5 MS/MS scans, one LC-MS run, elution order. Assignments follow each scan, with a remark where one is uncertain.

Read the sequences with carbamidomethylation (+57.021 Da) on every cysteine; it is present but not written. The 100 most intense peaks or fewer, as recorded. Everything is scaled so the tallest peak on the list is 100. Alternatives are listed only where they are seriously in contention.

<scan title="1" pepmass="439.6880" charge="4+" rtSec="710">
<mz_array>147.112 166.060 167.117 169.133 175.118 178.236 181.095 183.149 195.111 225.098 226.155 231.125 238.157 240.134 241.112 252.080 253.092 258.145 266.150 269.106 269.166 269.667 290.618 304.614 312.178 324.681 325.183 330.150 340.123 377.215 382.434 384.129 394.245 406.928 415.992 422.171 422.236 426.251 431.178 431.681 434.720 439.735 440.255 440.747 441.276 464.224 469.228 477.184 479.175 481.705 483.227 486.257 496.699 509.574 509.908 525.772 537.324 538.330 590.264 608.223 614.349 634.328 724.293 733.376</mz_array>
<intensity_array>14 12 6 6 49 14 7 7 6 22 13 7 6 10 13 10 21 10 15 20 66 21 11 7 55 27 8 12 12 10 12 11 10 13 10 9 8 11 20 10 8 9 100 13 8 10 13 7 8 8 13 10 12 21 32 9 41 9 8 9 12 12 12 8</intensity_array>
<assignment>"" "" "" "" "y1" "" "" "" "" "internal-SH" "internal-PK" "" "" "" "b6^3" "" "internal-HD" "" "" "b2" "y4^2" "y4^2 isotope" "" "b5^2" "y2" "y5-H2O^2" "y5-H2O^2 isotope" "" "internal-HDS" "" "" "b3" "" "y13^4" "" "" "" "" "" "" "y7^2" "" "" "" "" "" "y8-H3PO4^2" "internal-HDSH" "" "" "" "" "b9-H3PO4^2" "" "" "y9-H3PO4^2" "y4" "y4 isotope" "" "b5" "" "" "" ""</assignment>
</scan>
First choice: MHDSHLS[Phospho]SDEPKHR
Assignment confidence: 0.70
Close rivals: MHDSHLSS[Phospho]DEPKHR, probability 0.25
The site of the modification is ambiguous.

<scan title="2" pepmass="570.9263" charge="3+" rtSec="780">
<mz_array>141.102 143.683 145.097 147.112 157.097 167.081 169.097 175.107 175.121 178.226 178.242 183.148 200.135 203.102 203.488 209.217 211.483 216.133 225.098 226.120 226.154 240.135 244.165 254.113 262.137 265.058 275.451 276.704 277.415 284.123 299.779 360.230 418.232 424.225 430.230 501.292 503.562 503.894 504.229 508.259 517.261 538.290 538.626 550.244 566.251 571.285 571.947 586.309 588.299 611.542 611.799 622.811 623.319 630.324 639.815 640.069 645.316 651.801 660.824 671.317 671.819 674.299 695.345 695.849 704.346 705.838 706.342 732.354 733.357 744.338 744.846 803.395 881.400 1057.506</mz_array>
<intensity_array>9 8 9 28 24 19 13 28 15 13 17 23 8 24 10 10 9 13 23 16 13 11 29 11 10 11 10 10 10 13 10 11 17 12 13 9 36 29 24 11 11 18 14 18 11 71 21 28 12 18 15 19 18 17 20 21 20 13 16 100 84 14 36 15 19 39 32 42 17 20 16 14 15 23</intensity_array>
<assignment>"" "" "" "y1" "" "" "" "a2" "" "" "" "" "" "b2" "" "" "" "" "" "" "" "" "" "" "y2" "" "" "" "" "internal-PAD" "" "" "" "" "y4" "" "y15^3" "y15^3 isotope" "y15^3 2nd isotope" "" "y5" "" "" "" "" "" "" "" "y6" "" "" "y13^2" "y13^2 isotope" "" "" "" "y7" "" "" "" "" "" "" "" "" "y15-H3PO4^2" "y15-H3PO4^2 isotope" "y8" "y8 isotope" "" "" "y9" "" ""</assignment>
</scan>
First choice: TTPS[Phospho]PTDKASGASPADK
Assignment confidence: 0.95

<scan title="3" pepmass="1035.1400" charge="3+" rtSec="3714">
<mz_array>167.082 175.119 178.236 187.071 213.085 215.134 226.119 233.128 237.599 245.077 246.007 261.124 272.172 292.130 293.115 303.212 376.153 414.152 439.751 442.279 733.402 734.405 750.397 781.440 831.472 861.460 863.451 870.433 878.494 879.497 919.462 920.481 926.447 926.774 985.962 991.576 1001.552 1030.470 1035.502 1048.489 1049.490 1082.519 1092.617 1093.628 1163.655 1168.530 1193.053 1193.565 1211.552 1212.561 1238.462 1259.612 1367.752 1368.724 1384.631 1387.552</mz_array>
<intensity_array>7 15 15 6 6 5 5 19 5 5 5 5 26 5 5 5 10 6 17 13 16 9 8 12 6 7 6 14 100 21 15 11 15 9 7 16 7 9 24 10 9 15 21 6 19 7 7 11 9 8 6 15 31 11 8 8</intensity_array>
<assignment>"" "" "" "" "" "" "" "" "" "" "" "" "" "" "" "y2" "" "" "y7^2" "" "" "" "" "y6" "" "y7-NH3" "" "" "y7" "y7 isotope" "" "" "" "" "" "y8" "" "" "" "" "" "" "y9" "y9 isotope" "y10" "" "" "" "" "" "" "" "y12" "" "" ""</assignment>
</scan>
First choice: LDPYDS[Phospho]SEDDKEYVGFATLPNQVHRK
Assignment confidence: 0.25
Close rivals: LDPY[Phospho]DSSEDDKEYVGFATLPNQVHRK, probability 0.25; LDPYDSS[Phospho]EDDKEYVGFATLPNQVHRK, probability 0.25; LDPYDSSEDDKEY[Phospho]VGFATLPNQVHRK, probability 0.15
The site of the modification is ambiguous.

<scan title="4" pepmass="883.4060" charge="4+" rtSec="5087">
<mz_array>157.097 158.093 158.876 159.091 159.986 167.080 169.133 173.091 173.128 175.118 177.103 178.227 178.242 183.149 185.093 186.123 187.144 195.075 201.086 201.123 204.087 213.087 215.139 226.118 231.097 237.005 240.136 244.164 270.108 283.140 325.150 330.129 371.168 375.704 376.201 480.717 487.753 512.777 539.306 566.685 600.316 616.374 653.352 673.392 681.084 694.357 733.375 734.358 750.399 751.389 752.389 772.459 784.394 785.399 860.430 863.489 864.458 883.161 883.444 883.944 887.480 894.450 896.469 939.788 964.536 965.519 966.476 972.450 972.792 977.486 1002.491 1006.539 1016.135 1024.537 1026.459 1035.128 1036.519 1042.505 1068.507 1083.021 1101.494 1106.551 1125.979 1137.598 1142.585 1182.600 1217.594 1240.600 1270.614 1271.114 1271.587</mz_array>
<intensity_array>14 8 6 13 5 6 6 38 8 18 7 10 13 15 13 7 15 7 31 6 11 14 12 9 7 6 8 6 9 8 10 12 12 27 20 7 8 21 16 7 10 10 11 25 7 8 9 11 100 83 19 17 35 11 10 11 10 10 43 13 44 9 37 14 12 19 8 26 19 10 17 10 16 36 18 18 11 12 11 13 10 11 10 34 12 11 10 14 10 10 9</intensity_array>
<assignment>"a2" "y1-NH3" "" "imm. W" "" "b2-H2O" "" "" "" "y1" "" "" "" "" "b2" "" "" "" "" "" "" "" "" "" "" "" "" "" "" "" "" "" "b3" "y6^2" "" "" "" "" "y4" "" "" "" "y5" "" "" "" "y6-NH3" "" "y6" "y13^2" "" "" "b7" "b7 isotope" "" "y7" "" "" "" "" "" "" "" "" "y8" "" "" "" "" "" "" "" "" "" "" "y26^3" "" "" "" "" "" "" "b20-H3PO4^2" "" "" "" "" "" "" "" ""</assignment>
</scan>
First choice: SPWGKLDPYDS[Phospho]SEDDKEYVGFATLPNQVHR
Assignment confidence: 0.30
Close rivals: SPWGKLDPYDSS[Phospho]EDDKEYVGFATLPNQVHR, probability 0.25; SPWGKLDPY[Phospho]DSSEDDKEYVGFATLPNQVHR, probability 0.15; SPWGKLDPYDSSEDDKEY[Phospho]VGFATLPNQVHR, probability 0.15
The site of the modification is ambiguous.

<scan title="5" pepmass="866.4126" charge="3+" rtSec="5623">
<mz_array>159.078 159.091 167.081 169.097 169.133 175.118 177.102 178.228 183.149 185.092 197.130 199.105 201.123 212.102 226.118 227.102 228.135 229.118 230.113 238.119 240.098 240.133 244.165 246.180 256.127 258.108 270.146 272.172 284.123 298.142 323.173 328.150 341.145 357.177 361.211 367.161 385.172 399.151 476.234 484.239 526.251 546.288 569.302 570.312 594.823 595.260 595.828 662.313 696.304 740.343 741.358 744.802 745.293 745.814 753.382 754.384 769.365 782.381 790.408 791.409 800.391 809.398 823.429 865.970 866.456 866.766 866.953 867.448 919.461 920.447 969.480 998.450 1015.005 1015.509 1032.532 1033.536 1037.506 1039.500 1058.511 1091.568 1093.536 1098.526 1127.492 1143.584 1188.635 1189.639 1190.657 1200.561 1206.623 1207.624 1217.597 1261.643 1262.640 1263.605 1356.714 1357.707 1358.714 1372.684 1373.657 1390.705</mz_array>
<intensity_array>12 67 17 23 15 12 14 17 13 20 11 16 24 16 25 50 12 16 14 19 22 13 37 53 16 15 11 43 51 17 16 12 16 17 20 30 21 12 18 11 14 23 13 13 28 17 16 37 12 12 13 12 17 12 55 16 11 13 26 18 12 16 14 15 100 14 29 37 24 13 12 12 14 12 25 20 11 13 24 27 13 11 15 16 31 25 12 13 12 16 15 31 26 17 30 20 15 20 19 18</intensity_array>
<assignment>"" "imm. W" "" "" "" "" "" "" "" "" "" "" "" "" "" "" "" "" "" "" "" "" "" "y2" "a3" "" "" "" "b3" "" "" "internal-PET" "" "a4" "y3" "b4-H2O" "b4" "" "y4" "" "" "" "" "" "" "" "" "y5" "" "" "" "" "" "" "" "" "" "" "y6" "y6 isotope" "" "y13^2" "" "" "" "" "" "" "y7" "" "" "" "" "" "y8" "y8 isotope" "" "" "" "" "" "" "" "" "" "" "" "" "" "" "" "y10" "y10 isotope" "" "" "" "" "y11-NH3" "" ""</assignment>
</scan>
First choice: GPETSS[Phospho]LDLDIQTQLEKWDDVK
Assignment confidence: 0.65
Close rivals: GPETS[Phospho]SLDLDIQTQLEKWDDVK, probability 0.20
The site of the modification is ambiguous.

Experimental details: Species of origin: Mus musculus. Conditions of this sample: strain: C57; material: sensorimotor cortex homogenate; treatment: alpha-synuclein preformed fibrils; time: 3 months post-injection; extract: phosphopeptide enrichment (PolyMAC). Digested with trypsin. Which instrument and fragmentation? Orbitrap Fusion Lumos and HCD.